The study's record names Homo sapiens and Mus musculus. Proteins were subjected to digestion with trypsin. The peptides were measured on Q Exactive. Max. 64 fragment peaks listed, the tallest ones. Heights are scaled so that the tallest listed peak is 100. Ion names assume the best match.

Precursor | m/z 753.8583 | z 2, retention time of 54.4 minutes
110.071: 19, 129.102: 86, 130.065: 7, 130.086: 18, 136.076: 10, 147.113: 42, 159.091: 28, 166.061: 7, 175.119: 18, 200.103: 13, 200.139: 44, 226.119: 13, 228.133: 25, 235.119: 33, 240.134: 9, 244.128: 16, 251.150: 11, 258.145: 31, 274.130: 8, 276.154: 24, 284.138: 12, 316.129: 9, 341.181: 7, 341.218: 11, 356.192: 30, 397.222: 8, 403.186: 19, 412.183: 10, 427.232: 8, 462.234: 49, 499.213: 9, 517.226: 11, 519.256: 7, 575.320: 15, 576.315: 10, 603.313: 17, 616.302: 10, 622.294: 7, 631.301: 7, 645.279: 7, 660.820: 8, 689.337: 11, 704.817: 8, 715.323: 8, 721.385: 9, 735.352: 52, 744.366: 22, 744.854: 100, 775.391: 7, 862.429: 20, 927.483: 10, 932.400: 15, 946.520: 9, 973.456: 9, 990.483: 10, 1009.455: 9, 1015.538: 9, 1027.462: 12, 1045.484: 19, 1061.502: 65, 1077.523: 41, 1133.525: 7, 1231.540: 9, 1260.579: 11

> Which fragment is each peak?
147.113,y1 +K
276.154,y2 +E
462.234,y3 +W
575.320,y4 +I
775.391,y6 +AE
862.429,y7 +S
990.483,y8 +Q
1077.523,y9 +S
603.313,y10++ +K
660.820,y11++ +D
689.337,y12++ +G
517.226,b5
645.279,b6 +Q
932.400,b9 +SAE
1045.484,b10 +I
1231.540,b11 +W
129.102,y1-H2O
130.086,y1-NH3
258.145,y2-H2O
973.456,y8-NH3
412.183,b4-H2O
499.213,b5-H2O
1027.462,b10-H2O
744.854,p-H2O++
244.128,internal DK
316.129,internal WE
159.091,immonium W

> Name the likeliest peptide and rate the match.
{"EGDKSQSAEIWEK": "99%"}

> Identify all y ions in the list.
y1, y2, y3, y4, y6, y7, y8, y9, y10, y11 and y12.